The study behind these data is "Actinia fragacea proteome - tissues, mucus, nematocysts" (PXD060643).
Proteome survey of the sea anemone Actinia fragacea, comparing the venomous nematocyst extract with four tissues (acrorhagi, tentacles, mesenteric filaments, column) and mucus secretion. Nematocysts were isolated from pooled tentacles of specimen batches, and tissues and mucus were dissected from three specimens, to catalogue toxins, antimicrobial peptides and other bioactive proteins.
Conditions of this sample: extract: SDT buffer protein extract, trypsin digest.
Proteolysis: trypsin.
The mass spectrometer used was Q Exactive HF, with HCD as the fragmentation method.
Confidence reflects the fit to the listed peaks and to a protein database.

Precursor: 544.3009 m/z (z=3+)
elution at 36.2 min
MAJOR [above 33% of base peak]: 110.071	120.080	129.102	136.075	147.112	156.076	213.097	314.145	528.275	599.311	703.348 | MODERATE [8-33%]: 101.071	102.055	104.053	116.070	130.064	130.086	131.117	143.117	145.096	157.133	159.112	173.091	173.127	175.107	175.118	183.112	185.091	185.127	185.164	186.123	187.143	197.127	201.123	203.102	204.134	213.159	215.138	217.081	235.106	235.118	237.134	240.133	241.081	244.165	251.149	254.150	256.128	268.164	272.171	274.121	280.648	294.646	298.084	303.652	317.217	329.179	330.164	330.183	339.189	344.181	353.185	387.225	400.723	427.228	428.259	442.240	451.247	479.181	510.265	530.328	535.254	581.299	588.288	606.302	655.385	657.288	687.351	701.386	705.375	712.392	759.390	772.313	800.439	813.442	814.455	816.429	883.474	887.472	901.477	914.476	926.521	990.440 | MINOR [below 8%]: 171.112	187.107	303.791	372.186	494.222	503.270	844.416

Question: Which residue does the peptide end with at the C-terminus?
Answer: Histidine (H).

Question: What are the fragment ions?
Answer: y1 (156.076); y2 (213.097); y3 (314.145); y4 (427.228); y5 (528.275); y6 (599.311); y7 (712.392); y8 (813.442); y9 (926.521); b3 (372.186); b5 (606.302); b5^2+ (303.652); b6^2+ (353.185); y5-H2O (510.265); y6-H2O (581.299); b2-H2O (240.133); b5-H2O (588.288); b5-H2O^2+ (294.646); b6-H2O (687.351); b6-H2O^2+ (344.181); b7-H2O (800.439); b7-H2O^2+ (400.723); b8-H2O (901.477); b8-H2O^2+ (451.247); b13-NH3^2+ (701.386); a1 (102.055); imm(H) (110.071)

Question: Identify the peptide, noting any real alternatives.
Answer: EKNPHVITIATLTGH
Conf.: 0.99